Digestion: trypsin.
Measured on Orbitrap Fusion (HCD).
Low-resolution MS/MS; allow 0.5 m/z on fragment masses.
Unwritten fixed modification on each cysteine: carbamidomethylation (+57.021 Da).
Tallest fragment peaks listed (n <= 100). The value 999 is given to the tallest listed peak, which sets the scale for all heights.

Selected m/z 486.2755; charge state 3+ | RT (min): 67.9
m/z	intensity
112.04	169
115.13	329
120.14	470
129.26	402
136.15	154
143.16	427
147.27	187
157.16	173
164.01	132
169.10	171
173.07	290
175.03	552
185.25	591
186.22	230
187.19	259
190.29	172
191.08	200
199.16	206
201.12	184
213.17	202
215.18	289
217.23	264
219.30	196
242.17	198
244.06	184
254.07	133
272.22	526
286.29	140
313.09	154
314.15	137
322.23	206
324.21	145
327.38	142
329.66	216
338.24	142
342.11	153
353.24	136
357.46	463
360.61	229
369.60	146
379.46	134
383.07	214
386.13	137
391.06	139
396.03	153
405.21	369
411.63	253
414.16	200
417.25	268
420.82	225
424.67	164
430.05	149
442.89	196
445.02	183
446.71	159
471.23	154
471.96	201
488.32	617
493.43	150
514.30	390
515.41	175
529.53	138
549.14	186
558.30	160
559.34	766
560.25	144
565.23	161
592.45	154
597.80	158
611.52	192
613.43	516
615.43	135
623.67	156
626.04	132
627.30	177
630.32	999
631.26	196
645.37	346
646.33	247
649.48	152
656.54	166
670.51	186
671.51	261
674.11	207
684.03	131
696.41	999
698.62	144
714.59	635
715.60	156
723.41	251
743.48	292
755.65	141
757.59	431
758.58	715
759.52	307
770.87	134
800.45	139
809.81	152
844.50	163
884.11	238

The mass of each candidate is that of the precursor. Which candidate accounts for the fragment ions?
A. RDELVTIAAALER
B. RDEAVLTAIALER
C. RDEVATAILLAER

Final answer: A, RDELVTIAAALER. b and y ion matches: 16 for A, 10 for B and 9 for C.

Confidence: high
Matched peaks:
129.26 → a(1)
157.16 → y(1)-H2O
175.03 → y(1)
272.22 → b(2)
417.25 → y(3)
488.32 → y(4)
514.30 → b(4)
515.41 → b(4) iso1
559.34 → y(5)
560.25 → y(5) iso1
613.43 → b(5)
630.32 → y(6)
631.26 → y(6) iso1
743.48 → y(7)
844.50 → y(8)